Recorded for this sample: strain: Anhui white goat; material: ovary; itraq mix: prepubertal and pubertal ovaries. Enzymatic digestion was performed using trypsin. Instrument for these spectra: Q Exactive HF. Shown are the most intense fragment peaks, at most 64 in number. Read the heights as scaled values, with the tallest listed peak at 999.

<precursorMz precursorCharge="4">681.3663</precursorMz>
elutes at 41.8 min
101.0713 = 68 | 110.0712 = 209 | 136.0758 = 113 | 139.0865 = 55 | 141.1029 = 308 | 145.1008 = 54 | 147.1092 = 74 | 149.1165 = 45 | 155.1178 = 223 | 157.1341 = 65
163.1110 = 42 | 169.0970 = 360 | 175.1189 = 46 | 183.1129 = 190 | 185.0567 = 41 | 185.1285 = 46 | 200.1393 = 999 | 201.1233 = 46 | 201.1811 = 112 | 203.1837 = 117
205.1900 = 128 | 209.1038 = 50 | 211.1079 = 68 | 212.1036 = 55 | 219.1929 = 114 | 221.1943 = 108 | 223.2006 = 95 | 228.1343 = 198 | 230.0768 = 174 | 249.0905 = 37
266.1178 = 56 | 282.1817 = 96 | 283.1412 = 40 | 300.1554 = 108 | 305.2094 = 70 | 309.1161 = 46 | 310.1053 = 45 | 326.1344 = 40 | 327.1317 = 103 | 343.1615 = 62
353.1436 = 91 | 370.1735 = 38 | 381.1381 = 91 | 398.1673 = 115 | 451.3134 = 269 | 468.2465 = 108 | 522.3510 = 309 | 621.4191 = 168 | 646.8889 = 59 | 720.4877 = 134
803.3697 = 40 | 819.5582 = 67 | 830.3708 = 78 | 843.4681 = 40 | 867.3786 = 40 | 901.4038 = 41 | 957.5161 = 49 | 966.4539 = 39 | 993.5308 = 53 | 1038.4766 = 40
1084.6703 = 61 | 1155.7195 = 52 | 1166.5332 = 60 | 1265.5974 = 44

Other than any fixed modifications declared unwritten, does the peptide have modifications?
Yes, an iTRAQ 8-plex tag on K22.

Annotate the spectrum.
101.0713: Q immonium
110.0712: H immonium
136.0758: Y immonium
141.1029: int(PA-CO)
157.1341: int(AI-CO)
169.0970: int(PA)
185.1285: int(AI)
200.1393: a2
209.1038: int(HA)
211.1079: b2-NH3
212.1036: int(NP)
228.1343: b2
230.0768: int(DN)
282.1817: int(PAI)
283.1412: int(NPA)
300.1554: int(IAD)
305.2094: tag ion
326.1344: b3-NH3
343.1615: b3
398.1673: int(DNPA)
451.3134: y1
468.2465: int(PAIAD)
522.3510: y2
621.4191: y3
646.8889: y9 2+
720.4877: y4
819.5582: y5
843.4681: y12 2+
957.5161: y14 2+
1084.6703: y7
1155.7195: y8

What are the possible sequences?
NIDNPAIADIYTEHAHQVVVAK(itraq8) 0.99

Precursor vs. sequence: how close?
Expected m/z 681.3671; deviation -1.2 ppm.

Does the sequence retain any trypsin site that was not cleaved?
No missed cleavages.